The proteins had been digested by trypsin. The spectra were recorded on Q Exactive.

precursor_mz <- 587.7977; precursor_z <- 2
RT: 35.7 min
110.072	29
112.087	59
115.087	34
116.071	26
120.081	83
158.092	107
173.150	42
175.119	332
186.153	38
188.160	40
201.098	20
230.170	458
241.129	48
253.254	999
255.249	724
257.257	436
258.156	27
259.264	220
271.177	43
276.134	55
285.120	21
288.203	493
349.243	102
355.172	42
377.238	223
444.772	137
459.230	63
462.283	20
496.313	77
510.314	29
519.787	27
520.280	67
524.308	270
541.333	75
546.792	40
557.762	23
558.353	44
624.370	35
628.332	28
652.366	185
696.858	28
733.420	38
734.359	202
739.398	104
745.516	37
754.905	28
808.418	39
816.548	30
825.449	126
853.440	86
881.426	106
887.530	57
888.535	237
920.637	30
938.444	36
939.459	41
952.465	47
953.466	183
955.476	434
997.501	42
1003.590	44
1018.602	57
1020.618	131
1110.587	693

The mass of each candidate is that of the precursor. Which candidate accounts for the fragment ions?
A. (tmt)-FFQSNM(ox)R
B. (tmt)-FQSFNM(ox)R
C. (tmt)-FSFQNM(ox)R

A fits best.

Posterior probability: 99%
Fragment annotation:
230.17 cleaved tag
175.12 y1
524.31 b2
377.24 b1
734.36 y6-CH4SO
652.37 b3
825.45 a5
158.09 y1-NH3
739.40 b4
349.24 a1
853.44 b5
120.08 imm. F
496.31 a2
459.23 y4-CH4SO
112.09 imm. R-NH3
624.37 a3
258.16 y2-CH4SO